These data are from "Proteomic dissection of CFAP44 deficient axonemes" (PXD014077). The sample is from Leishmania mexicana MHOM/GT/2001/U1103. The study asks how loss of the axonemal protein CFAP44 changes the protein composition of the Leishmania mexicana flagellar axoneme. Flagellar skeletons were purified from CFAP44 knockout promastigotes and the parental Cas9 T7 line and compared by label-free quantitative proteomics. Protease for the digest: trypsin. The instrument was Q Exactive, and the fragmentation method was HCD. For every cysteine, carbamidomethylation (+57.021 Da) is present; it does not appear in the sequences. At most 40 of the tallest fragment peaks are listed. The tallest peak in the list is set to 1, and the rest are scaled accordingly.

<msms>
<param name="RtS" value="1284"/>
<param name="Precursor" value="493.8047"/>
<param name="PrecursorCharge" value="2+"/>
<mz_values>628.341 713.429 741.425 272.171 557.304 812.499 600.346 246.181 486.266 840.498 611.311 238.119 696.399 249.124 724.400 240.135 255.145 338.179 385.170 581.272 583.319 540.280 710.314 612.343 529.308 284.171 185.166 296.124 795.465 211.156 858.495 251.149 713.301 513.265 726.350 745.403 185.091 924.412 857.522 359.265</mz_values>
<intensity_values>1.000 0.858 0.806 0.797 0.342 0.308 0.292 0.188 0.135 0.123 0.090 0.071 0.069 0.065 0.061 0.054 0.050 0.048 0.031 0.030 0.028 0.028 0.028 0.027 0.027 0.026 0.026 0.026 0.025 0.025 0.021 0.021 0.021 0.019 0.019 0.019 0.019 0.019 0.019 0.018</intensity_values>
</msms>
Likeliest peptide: RVTEAALVK
How sure: high, 99%
Modifications: none
Theoretical neutral mass: 985.5920 Da
Intensity explained: 73%
Bond coverage: 5 of 8
From protein: HEAT repeat-containing protein 1 (LMXM_26_1790, E9AYF9)
Position in protein: 2157-2165
Species: Leishmania mexicana
Residues whose order the peaks leave open: R1-E4
Ion assignments: y_2 = 246.181; y_3 = 359.265; b_4 = 486.266; b_5 = 557.304; b_6 = 628.341; b_7 = 741.425; b_8 = 840.498; b_5-NH3 = 540.280; b_6-NH3 = 611.311; b_7-NH3 = 724.400; a_5 = 529.308; a_6 = 600.346; a_7 = 713.429; a_8 = 812.499